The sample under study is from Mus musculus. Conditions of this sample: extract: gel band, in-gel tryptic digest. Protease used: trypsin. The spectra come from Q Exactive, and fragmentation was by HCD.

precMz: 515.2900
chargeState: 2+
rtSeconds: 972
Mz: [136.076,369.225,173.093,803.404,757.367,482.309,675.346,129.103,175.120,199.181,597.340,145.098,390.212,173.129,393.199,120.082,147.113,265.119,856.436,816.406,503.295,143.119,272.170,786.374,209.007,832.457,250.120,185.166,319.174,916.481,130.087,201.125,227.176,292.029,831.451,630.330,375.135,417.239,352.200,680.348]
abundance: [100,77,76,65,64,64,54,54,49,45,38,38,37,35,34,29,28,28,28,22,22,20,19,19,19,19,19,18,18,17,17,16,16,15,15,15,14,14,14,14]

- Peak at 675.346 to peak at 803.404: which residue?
  The gap is 128.058, which matches glutamine (Q), residue mass 128.059.

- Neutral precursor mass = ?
  1028.565 Da, the result of (m/z minus 1.00728) times 2.

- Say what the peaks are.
  y1 +R at 175.120 | y3 +SG at 319.174 | y4 +A at 390.212 | y5 +I at 503.295 | y6 +D[Carbamidomethyl] at 675.346 | y7 +Q at 803.404 | y8 +L at 916.481 | b2 +IL at 227.176 | y7-NH3 at 786.374 | y7-H2O^2 at 393.199 | a2 at 199.181

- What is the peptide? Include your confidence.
  * ILQD[Carbamidomethyl]IASGR (prob. 90%)

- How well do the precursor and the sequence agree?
  Compared with the calculated m/z (515.2880), the error amounts to +3.9 ppm.

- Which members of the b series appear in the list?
  b2.

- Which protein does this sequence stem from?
  NADH-ubiquinone oxidoreductase 75 kDa subunit, mitochondrial (Ndufs1, Q91VD9), residues 451 to 459.

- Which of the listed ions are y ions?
  y1, y3, y4, y5, y6, y7 and y8.